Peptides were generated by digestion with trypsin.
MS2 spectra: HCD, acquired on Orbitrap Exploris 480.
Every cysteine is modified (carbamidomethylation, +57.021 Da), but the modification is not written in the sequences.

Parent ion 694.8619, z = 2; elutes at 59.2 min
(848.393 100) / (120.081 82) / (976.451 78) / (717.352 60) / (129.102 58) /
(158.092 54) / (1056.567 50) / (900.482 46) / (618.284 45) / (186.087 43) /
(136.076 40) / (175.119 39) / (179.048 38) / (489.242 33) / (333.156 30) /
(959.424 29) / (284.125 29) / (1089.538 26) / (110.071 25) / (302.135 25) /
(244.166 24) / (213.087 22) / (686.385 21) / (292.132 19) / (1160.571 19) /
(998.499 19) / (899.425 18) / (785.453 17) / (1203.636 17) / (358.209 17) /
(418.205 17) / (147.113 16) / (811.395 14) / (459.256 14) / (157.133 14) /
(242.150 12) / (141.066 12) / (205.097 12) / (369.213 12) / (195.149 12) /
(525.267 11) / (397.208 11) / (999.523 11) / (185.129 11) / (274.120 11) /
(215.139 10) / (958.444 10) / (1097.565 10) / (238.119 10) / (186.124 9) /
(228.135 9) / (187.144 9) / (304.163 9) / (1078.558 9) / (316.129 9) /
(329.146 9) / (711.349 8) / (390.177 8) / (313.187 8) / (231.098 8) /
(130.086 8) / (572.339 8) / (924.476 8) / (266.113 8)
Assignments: 147.113 y1; 244.166 y2; 358.209 y3; 459.256 y4; 572.339 y5; 686.385 y6; 785.453 y7; 900.482 y8; 1056.567 y10; 1203.636 y11; 186.087 b2; 333.156 b3; 390.177 b4; 489.242 b5; 129.102 y1-H2O; 130.086 y1-NH3; 316.129 b3-NH3; 158.092 a2; 304.163 internal FGV; 329.146 internal DVN; 120.081 imm(F)
Rank 1: NAFGVDVNLTNPK - secure
Precursor error: -0.2 ppm
Explained intensity: 39%
Observed mass: 1387.709 Da